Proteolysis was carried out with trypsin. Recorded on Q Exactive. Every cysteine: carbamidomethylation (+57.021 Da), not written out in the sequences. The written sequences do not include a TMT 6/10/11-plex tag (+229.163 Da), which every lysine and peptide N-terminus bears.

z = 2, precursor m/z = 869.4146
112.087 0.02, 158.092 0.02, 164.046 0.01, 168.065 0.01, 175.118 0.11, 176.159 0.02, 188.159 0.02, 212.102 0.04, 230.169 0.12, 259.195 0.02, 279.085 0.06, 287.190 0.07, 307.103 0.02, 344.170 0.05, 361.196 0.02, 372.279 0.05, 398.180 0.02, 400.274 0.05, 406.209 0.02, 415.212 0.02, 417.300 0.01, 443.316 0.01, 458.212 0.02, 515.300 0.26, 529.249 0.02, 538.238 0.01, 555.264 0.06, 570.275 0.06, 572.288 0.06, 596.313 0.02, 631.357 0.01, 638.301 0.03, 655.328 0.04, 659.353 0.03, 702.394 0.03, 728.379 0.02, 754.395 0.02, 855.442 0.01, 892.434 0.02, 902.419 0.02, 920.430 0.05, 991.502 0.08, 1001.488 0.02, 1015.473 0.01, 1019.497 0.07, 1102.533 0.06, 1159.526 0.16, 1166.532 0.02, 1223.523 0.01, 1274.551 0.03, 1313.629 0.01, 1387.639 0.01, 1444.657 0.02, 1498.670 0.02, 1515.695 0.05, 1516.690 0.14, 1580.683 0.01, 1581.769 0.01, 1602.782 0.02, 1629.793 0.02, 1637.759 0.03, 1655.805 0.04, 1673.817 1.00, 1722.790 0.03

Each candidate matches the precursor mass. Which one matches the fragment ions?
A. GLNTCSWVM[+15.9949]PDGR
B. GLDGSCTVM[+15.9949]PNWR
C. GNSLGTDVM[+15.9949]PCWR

Answer: B

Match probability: 0.99
Marked peaks: 112.087 -> imm(R-NH3) | 158.092 -> y1-NH3 | 175.118 -> y1 | 230.169 -> whole tag | 259.195 -> a1 | 287.190 -> b1 | 344.170 -> y2-NH3 | 361.196 -> y2 | 372.279 -> a2 | 398.180 -> internal PNW | 400.274 -> b2 | 458.212 -> y3-NH3 | 515.300 -> b3 | 555.264 -> y4-NH3 | 572.288 -> y4 | 631.357 -> a5 | 655.328 -> y5-CH4SO | 659.353 -> b5 | 754.395 -> y6-CH4SO | 855.442 -> y7-CH4SO | 892.434 -> a7 | 902.419 -> b7-H2O | 920.430 -> b7 | 991.502 -> a8 | 1001.488 -> b8-H2O | 1015.473 -> y8-CH4SO | 1019.497 -> b8 | 1102.533 -> b9-CH4SO | 1159.526 -> y10-CH4SO | 1166.532 -> b9 | 1223.523 -> y10 | 1274.551 -> y11-CH4SO | 1313.629 -> b11-CH4SO | 1387.639 -> y12-CH4SO